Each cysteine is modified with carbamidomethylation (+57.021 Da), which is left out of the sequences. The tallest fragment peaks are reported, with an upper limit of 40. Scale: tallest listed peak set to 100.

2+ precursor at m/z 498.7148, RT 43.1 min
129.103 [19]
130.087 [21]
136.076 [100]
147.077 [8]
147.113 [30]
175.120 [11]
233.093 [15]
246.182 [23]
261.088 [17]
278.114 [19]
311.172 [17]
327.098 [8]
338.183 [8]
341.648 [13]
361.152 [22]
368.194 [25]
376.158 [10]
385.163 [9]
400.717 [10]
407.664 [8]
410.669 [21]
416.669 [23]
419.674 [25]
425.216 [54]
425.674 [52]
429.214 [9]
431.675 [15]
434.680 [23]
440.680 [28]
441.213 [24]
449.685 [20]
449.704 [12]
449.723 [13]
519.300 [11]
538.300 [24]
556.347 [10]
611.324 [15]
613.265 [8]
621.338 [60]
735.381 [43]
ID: YNT(+79.97)ISYR, secure
Molecular formula: C41H62N11O16P | Theoretical neutral mass: 995.4114 Da | Mass error: +3.7 ppm | Explained intensity: 47% | Bonds covered: 5 of 6 | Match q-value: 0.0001 | Protein: Ermin (ERMN, Q8TAM6) | Organism: Homo sapiens | Neutral mass: 995.415 Da | Residues whose order the peaks leave open: Y1-N2
Annotation: immonium Y = 136.08, y(1) = 175.12, b(2)-NH3 = 261.09, b(2) = 278.11, y(5)-H3PO4^2 = 311.17, y(2) = 338.18, b(3)-H3PO4 = 361.15, y(6)-H3PO4^2 = 368.19, y(3) = 425.22, p-H3PO4^2 = 449.72, y(4) = 538.30, y(5)-H3PO4 = 621.34, y(6)-H3PO4 = 735.38

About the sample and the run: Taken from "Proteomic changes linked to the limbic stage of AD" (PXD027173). Organism of origin: Homo sapiens. Sample conditions: material: brain tissue, perirhinal cortex; clinical group: Alzheimer's disease (Braak stage III-IV); extract: Fe(III)-IMAC phosphopeptide enrichment. Enzymatic digestion was performed using trypsin. Acquisition details: instrument Q Exactive HF, fragmentation HCD.